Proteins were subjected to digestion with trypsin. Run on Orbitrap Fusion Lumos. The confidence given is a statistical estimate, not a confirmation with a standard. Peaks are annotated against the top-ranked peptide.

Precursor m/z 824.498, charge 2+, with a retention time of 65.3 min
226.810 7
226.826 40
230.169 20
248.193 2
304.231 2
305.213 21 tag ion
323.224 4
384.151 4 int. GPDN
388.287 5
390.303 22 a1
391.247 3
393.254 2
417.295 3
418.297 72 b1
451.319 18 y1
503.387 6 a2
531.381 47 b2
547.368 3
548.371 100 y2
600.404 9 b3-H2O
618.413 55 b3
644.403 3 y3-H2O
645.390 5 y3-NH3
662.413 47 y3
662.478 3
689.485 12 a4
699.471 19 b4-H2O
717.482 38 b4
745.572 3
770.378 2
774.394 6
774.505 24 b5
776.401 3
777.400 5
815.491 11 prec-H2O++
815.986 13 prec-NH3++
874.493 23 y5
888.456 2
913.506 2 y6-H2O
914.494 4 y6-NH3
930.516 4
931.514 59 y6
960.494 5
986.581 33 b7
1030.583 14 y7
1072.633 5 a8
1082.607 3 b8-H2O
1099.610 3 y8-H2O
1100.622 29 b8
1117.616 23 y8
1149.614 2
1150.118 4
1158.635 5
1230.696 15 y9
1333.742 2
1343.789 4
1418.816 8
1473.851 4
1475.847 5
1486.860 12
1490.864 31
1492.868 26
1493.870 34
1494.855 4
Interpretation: [TMTpro]-LISVGPDNPK[TMTpro] (confidence 99%)
Mods: a TMTpro tag on the N-terminus and a TMTpro tag on K10
Elemental formula: C62[13C]14H128N14[15N]4O21
Bonds covered: 8 of 9
Precursor neutral mass: 1646.981 Da
Order not shown by the fragments: P6-D7